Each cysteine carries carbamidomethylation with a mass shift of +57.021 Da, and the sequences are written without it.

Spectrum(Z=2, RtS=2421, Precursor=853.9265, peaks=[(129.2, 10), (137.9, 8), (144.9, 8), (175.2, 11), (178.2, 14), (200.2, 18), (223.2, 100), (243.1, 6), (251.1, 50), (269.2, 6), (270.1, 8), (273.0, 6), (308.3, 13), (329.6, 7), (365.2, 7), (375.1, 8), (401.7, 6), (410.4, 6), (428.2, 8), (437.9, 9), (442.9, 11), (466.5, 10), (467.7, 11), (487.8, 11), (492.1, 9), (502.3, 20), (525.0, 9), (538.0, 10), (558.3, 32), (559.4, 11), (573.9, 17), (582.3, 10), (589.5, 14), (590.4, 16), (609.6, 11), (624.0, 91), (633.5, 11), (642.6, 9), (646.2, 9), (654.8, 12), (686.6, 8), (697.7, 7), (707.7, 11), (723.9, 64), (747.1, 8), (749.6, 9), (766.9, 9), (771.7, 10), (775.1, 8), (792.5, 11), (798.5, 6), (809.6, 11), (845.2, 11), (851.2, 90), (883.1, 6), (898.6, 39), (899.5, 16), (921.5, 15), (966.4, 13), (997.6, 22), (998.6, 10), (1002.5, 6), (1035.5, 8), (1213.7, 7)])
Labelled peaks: 175.2: y1 +R | 558.3: y6 | 898.6: y10 | 997.6: y11 +V | 1213.7: y13 +TD | 251.1: b2 +HI | 308.3: b3 +G | 365.2: b4 +G | 809.6: b8 | 428.2: y5-NH3 | 223.2: a2 | 845.2: precursor-H2O^2 | 559.4: y6+i | 899.5: y10+i | 998.6: y11+i
Ranked matches:
* HIGGETDVPAGDIGVGGR (secure)
Mods: none; Elemental formula: C71H115N23O26; Calculated monoisotopic mass: 1705.8384 Da; Error: +0.1 ppm; Intensity explained: 33%; Bonds covered: 8 of 17; Neutral mass: 1705.838 Da

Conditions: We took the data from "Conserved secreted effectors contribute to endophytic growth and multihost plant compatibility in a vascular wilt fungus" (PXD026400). The biological material was derived from Fusarium oxysporum f. sp. lycopersici 4287. The study looks for fungal effectors (Early Root Compatibility effectors) that Fusarium oxysporum secretes during early growth on host and non-host plant roots. Secreted proteins were profiled by LC-MS/MS from apoplastic fluid of infected tomato roots or from fungal culture filtrate. Only one run, likely a culture filtrate sample, is included here. Experimental condition: strain: 4287; extract: secreted proteins, 3 kDa cutoff concentrate, in-gel trypsin digest. Digest: trypsin. Instrument used: LTQ Orbitrap Elite. Low-resolution MS/MS; allow 0.5 m/z on fragment masses.